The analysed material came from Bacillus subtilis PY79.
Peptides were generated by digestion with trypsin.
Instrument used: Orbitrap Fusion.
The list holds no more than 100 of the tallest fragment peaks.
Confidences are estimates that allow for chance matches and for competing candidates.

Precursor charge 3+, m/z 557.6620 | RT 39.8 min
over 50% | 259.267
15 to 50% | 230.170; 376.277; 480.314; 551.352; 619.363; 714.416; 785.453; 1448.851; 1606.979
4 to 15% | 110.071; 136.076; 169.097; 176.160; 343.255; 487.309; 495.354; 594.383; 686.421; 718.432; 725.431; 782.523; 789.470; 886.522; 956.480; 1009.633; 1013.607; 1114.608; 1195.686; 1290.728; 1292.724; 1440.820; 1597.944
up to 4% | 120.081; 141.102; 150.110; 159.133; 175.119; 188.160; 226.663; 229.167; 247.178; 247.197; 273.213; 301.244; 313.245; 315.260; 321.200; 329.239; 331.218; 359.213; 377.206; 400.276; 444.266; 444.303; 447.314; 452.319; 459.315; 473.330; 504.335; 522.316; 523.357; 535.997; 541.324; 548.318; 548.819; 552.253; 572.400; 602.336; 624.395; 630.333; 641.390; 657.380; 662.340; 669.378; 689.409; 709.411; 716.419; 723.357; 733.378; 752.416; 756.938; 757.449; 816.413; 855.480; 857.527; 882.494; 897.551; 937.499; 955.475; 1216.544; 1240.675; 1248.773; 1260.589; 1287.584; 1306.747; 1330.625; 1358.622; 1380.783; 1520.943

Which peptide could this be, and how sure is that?
[TMT6plex]-LHAYAPAVNEK[TMT6plex] (confidence 99%)

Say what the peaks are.
110.07: H immonium, 136.08: Y immonium, 230.17: tag ion, 315.26: a1+, 343.26: b1+, 376.28: y1+, 452.32: a2+, 480.31: b2+, 487.31: y2-H2O+, 523.36: a3+, 551.35: b3+, 602.34: y3-NH3+, 619.36: y3+, 686.42: a4+, 714.42: b4+, 718.43: y4+, 785.45: b5+, 789.47: y5+, 886.52: y6+

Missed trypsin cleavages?
No site was missed.